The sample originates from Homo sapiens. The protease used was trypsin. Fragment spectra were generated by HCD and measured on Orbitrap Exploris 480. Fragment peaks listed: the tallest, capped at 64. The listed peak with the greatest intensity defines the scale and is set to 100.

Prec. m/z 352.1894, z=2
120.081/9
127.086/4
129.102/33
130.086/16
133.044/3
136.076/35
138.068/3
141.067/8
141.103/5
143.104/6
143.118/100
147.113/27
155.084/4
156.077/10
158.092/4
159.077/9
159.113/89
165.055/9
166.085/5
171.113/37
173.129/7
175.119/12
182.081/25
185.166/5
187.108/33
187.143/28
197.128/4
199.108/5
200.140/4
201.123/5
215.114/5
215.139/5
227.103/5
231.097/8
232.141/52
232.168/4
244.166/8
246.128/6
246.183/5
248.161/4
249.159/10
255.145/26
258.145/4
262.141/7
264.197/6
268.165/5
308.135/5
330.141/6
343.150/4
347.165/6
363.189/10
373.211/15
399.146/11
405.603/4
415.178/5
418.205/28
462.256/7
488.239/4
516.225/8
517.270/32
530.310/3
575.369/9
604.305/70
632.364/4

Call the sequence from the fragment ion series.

The neutral mass is 702.364 Da for the 2+ precursor at m/z 352.1894.

y ions, from the C-terminus, starting at water plus a proton (19.018):
y1 175.119: +156.101 = R
y2 232.141: +57.022 = G
y3 347.165: +115.024 = D
y4 418.205: +71.040 = A
y5 517.270: +99.065 = V
y6 604.305: +87.035 = S
Remainder from the last y ion to MH+: 99.07 = V

VSVADGR matches; calculated mass 702.366 Da.

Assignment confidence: 99%
Matched peaks: [(175.119, "y1"), (232.141, "y2"), (347.165, "y3"), (418.205, "y4"), (517.270, "y5"), (604.305, "y6"), (187.108, "b2"), (158.092, "y1-NH3"), (215.114, "y2-NH3"), (330.141, "y3-NH3"), (268.165, "b3-H2O"), (159.113, "a2"), (258.145, "int(SVA)")]